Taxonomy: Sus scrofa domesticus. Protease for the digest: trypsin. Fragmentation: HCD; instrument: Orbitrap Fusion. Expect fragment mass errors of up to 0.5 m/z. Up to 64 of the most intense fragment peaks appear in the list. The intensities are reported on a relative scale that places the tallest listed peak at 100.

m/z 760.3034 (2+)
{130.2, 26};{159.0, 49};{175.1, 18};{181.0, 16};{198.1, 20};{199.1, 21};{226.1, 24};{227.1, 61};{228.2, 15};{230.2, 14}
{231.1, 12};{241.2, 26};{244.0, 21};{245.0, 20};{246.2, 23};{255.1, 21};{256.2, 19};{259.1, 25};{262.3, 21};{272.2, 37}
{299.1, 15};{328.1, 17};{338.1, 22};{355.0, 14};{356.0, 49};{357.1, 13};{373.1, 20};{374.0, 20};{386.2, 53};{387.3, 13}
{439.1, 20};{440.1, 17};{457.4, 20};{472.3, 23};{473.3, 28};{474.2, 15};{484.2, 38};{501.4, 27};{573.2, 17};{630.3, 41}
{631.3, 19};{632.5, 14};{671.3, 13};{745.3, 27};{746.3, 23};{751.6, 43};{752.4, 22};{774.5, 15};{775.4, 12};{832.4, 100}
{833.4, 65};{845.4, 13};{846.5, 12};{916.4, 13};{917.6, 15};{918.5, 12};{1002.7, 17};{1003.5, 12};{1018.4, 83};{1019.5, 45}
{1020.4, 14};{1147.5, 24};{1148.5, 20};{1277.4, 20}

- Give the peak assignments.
  832.4 = y7; 1018.4 = y8; 833.4 = y7 13C; 227.1 = b2-NH3; 386.2 = y3; 159.0 = imm. W; 1019.5 = y8 13C; 751.6 = precursor-H2O++; 630.3 = y5; 484.2 = b4-H2O; 272.2 = y2; 745.3 = y6; 226.1 = b2-H2O; 1147.5 = y9; 244.0 = b2; 373.1 = b3; 1148.5 = y9 13C; 631.3 = y5 13C; 175.1 = y1; 671.3 = b5-NH3; 387.3 = y3 13C

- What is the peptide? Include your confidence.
  1. QDEEWSDEDNPR (prob. 99%)

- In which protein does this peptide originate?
  Protein kinase C and casein kinase substrate in neurons 3 (PACSIN3, A0A4X1VLI6), residues 426 to 437 (other genes whose proteins hold it: 2).